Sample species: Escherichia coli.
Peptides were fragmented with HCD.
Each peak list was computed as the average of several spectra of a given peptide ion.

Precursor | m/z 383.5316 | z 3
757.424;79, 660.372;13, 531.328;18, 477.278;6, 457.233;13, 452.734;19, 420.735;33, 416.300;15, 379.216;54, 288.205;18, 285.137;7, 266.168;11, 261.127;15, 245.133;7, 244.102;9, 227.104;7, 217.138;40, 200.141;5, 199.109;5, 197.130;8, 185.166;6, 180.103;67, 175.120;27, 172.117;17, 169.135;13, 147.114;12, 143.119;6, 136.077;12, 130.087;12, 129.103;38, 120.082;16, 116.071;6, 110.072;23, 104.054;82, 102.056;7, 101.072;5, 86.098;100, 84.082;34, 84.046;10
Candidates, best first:
1. MLM(+15.99)PEDKIR, probability 75%
2. M(+15.99)LMPEDKIR, probability 20%
The doubt is over which residue is modified.
Protein's organism: Escherichia coli
Peak assignments (first sequence): 84.05 imm E-H2O, 84.08 imm K-NH3, 86.10 imm L/I, 102.06 imm E, 104.05 imm M, 175.12 y1, 199.11 int. PE-CO, 200.14 y3-NH3²⁺, 217.14 a2, 227.10 int. PE, 245.13 b2, 261.13 int. LM(+15.99), 266.17 y4²⁺, 288.21 y2, 379.22 y6²⁺, 416.30 y3, 420.74 y7-CH4SO²⁺, 452.73 y7²⁺, 531.33 y4, 660.37 y5, 757.42 y6